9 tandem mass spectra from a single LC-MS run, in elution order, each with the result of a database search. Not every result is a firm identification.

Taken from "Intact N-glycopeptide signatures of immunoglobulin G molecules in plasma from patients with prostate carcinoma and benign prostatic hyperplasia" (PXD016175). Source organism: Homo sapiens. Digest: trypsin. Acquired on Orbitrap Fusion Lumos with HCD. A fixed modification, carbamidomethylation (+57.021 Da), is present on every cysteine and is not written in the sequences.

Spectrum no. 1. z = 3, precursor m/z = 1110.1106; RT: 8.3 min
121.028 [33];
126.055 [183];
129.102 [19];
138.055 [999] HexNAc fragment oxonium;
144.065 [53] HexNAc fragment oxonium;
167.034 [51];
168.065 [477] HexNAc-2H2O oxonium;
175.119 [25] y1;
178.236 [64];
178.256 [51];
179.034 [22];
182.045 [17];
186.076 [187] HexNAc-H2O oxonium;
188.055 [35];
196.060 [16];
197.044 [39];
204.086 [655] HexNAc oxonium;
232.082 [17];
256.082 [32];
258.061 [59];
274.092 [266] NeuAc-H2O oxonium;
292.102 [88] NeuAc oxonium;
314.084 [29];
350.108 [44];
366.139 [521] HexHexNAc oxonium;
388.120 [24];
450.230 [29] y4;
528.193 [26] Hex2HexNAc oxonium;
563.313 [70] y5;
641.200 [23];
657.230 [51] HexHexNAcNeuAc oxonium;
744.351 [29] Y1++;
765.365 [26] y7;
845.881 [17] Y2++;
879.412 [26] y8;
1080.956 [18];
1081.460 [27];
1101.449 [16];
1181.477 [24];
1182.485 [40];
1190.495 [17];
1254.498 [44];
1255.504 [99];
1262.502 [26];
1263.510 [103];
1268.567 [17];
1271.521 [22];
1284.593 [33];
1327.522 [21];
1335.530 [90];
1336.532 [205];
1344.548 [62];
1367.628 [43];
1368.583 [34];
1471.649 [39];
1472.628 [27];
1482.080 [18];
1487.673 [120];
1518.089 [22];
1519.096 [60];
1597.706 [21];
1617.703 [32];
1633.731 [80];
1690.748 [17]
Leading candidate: YKNNSDISSTR carrying about 2043 Da of N-glycan of unsettled composition, taking the precursor as the M+1 isotope peak
Conf.: 0.90
Other candidates: none close

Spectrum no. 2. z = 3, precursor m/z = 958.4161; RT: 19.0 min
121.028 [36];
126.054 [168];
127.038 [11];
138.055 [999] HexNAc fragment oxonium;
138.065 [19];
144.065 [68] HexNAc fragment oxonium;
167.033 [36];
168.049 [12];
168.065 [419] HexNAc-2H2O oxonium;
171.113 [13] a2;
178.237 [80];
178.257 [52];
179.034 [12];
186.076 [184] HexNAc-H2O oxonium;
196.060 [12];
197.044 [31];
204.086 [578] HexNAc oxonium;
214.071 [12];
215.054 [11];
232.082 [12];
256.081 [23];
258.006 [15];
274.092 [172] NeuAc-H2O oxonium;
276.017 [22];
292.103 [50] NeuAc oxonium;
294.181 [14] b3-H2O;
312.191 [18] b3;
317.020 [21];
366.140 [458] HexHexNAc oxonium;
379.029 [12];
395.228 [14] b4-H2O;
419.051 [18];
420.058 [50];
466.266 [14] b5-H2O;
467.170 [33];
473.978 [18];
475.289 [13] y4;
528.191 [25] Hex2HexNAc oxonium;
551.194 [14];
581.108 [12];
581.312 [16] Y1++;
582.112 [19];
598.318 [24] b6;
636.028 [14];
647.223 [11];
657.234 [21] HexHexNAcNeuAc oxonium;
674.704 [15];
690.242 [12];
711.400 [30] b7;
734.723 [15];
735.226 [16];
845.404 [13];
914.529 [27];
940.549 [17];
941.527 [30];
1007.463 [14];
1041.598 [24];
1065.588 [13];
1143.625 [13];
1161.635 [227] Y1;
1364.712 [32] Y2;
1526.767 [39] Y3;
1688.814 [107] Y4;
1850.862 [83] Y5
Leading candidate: TPLTAN[+1913.6770]ITK as its M+1 isotope
Conf.: 0.90
Other candidates: none close

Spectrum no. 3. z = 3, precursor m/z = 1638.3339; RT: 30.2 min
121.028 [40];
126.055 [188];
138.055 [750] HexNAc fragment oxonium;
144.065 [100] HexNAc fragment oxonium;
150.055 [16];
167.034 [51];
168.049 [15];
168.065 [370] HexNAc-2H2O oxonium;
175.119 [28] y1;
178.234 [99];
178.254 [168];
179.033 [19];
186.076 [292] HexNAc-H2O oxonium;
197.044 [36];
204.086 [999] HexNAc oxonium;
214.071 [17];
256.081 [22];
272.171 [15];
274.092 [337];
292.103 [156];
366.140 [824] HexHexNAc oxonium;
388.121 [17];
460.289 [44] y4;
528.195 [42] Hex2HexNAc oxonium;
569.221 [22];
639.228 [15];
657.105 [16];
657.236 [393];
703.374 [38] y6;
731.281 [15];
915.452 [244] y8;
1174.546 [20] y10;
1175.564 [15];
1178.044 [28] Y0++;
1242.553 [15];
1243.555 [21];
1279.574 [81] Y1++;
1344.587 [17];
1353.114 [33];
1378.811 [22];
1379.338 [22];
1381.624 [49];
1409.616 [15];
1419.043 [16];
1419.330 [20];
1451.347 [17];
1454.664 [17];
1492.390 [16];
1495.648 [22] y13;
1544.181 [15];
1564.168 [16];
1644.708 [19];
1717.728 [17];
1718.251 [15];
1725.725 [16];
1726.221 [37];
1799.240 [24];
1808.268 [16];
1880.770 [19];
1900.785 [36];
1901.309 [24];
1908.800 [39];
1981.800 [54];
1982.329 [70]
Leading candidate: GLTFQQNASSM[+15.9949]CVPDQDTAIR, glycosylated (about 2556 Da of glycan, composition uncertain), taking the precursor as the M+2 isotope peak
Conf.: 0.90
Other candidates: none close

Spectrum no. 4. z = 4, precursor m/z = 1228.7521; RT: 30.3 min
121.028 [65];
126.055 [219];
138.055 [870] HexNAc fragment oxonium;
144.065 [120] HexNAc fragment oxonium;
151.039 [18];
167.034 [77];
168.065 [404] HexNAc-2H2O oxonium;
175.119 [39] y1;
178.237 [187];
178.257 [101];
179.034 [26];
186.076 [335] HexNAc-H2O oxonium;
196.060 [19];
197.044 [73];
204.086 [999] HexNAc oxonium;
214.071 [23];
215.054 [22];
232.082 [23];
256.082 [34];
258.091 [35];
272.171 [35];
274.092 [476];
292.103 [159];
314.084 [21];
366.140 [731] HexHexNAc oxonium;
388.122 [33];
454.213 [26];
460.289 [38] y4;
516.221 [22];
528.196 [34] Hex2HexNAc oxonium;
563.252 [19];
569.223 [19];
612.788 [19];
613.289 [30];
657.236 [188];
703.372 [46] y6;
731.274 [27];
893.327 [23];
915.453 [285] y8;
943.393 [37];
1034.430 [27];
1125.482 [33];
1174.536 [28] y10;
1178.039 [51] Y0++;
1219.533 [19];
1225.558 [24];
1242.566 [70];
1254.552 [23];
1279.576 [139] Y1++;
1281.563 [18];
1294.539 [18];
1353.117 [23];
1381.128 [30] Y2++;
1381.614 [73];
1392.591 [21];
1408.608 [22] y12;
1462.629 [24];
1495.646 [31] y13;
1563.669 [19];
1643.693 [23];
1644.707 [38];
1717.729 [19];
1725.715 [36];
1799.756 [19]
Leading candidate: GLTFQQNASSM[+15.9949]CVPDQDTAIR with an N-glycan of about 2556 Da, composition not settled, taking the precursor as the M+1 isotope peak
Conf.: 0.90
Other candidates: none close

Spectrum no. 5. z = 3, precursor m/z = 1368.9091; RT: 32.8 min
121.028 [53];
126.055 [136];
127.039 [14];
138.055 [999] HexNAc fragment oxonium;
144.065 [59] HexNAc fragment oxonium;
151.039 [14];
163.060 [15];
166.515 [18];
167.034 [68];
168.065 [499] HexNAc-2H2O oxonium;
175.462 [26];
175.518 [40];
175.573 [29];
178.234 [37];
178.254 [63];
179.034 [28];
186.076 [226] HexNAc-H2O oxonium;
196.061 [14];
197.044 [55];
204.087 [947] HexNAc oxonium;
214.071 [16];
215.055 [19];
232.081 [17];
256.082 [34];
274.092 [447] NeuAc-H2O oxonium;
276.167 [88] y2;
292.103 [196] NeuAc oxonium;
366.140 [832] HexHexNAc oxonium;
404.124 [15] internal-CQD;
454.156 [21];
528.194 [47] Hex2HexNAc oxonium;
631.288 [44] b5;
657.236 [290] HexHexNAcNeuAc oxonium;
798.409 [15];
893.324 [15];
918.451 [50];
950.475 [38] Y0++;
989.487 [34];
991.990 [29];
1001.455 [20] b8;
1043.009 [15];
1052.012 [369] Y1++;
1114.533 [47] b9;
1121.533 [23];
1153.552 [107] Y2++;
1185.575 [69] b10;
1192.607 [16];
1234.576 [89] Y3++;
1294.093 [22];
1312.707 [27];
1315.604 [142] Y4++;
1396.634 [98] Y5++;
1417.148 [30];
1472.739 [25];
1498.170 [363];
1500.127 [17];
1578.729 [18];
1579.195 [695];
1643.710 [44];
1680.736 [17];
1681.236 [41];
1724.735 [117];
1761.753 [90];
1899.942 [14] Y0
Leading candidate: KVCQDCPLLAPLN[+2204.7724]DTR
Conf.: 0.90
Other candidates: none close

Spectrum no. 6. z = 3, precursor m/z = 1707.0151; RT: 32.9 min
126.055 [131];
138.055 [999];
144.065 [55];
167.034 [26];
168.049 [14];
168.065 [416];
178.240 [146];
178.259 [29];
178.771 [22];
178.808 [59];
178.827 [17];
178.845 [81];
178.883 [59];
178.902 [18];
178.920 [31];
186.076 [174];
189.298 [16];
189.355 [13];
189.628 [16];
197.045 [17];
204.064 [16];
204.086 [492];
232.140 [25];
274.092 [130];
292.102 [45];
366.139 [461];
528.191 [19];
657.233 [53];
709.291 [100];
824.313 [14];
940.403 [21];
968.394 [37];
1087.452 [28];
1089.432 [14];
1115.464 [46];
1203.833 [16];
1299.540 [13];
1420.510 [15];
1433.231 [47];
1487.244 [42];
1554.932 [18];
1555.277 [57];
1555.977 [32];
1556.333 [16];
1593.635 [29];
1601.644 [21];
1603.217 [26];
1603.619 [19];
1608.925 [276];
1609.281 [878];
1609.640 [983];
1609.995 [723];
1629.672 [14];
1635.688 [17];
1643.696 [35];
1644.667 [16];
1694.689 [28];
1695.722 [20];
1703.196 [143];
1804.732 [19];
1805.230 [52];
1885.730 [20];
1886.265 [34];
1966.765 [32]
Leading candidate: no peptide assigned

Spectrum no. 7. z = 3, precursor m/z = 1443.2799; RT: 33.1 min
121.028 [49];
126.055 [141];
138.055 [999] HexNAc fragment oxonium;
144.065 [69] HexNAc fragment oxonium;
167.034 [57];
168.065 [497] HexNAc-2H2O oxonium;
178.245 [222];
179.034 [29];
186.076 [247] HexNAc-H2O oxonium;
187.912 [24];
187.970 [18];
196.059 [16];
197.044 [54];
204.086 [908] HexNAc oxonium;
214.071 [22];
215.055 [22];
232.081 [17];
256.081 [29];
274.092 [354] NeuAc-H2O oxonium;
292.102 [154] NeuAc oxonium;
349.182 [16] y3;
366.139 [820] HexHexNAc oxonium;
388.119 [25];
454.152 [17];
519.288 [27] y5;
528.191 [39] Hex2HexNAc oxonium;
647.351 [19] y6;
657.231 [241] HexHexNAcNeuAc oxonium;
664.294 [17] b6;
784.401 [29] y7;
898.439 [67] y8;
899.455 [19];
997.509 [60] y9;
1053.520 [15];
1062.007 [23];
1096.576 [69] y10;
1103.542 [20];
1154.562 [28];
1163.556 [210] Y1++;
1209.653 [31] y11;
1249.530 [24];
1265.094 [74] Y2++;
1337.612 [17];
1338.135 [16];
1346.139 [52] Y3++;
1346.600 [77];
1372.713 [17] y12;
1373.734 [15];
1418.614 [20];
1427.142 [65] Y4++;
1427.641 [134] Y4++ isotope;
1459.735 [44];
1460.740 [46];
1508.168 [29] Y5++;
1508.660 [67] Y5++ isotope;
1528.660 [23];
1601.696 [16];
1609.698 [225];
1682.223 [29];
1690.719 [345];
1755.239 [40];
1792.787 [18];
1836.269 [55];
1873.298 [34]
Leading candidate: EGYSN[+2204.7724]ISYIVVNHQGISSR
Conf.: 0.90
Other candidates: none close

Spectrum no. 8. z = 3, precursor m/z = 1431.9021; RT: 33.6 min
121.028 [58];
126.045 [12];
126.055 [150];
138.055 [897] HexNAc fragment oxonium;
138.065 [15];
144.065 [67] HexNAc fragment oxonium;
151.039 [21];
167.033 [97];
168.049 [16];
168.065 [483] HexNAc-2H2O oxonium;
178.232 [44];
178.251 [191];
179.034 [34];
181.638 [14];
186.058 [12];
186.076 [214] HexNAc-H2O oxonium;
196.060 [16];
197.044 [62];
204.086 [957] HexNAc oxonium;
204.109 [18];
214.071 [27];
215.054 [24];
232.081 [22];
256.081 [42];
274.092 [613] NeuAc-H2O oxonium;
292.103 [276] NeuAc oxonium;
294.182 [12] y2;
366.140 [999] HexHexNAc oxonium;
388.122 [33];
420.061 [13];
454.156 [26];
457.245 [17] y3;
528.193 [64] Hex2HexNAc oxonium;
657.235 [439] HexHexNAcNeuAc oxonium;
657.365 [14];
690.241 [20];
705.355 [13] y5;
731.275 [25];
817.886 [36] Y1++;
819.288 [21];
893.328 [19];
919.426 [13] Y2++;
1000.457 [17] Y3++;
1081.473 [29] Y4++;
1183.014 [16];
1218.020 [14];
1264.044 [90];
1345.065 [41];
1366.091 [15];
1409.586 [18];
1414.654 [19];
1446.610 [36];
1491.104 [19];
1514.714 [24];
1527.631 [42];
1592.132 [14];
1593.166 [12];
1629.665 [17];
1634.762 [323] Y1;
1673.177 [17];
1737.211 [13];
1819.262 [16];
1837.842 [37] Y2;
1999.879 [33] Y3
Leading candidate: LNAENN[+2861.0001]ATFYFK as its M+1 isotope
Conf.: 0.90
Other candidates: none close

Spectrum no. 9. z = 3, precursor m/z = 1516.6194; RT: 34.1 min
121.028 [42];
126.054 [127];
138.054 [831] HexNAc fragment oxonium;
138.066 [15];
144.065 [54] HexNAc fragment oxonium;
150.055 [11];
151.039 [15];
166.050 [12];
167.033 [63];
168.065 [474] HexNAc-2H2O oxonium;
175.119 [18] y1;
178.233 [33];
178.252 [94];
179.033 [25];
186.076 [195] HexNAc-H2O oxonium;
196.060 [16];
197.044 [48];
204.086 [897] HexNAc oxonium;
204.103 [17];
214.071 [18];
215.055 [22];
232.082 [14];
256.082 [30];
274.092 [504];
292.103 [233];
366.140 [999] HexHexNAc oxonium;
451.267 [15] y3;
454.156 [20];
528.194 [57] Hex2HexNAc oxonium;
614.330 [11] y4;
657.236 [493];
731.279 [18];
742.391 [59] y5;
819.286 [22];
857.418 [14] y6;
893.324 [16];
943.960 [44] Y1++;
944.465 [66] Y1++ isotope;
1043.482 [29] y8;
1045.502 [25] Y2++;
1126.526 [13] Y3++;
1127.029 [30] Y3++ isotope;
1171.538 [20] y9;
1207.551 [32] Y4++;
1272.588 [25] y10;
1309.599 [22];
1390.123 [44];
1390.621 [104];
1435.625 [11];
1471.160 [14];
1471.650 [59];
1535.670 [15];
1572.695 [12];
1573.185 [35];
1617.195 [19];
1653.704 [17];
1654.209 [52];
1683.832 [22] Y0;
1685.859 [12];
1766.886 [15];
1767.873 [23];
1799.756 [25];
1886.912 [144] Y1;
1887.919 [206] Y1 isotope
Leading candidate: LANLTQGEDQYYLR carrying about 2864 Da of N-glycan of unsettled composition
Conf.: 0.90
Other candidates: none close